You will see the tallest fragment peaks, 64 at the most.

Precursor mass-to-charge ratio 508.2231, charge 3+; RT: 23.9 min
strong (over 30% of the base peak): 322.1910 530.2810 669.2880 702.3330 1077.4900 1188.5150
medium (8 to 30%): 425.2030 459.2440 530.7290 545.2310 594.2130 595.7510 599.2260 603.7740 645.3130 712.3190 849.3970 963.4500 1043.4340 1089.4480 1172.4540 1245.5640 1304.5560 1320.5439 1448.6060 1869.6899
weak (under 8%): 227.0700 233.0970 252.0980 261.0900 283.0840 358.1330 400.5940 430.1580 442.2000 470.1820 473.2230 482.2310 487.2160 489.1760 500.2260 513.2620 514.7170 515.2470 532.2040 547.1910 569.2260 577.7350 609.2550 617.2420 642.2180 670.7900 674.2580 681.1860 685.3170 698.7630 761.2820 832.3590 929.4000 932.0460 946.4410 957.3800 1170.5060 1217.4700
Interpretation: GQMENNFGDAHFR, probability 0.99
Mods: none; Chemical formula: C64H91N21O21S; Theoretical neutral mass: 1521.6419 Da; Precursor mass error: +3.6 ppm; Taxon: Flavobacterium johnsoniae; Observed mass: 1521.647 Da; Specificity: one end was not made by the enzyme; Stretches of unproven order: G1-Q2, F12-R13
Fragment annotation: ME-CO internal = 233.0970, ME internal = 261.0900, y2 = 322.1910, y7++ = 425.2030, y3 = 459.2440, y8-H2O++ = 473.2230, y8++ = 482.2310, MENN internal = 489.1760, y4-NH3 = 513.2620, y4 = 530.2810, y9-NH3++ = 530.7290, y10++ = 603.7740, y5 = 645.3130, y11++ = 669.2880, b6 = 674.2580, y6-NH3 = 685.3170, y6 = 702.3330, y7-NH3 = 832.3590, y7 = 849.3970, y8 = 963.4500, y9 = 1077.4900, y10-H2O = 1188.5150, y11-NH3 = 1320.5439, y12-NH3 = 1448.6060

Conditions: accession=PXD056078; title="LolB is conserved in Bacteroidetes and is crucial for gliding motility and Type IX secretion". This sample is of Flavobacterium johnsoniae origin. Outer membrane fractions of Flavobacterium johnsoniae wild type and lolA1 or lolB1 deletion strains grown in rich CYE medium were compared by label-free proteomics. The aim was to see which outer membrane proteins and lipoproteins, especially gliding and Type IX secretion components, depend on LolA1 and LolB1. Proteolysis: trypsin. Mass spectrometer: timsTOF Pro.